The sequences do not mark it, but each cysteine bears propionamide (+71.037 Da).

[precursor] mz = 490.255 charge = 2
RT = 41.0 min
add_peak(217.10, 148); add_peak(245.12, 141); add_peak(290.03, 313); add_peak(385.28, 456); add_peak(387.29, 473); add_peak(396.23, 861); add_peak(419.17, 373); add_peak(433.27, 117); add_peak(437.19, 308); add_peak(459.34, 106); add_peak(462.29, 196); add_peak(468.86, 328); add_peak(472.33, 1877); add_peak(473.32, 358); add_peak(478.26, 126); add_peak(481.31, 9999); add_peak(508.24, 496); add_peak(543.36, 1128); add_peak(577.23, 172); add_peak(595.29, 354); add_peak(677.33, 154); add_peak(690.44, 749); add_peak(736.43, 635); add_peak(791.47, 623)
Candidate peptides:
- GMTFASPLR 0.99
Molecular formula: C43H70N12O12S
Monoisotopic mass: 978.4957 Da
Backbone bonds with an ion: 5 of 8
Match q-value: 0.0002
Observed mass: 978.495 Da
Order not fixed by the main ion series: G1-M2, P7-R9
Ions assigned: b3 (290.03), y3 (385.28), y7-H2O^2+ (387.29), y7^2+ (396.23), b4-H2O (419.17), b4 (437.19), y4 (472.33), y4 isotope (473.32), p-H2O^2+ (481.31), b5 (508.24), y5 (543.36), b6-H2O (577.23), b6 (595.29), y6 (690.44), y7 (791.47)

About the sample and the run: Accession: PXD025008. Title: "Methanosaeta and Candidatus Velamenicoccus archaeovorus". The sample: run type: fraction series; organism: Methanosaeta and Candidatus Velamenicoccus archaeovorus (enrichment culture); material: cells; medium: methanogenic medium with limonene as carbon source; extract: 10 000 S pellet (10kS cells); fraction: gel slice 02. Proteins were proteolysed with trypsin. Note that the data were acquired on LTQ Orbitrap Velos with CID fragmentation. Expect fragment mass errors of up to 0.5 m/z.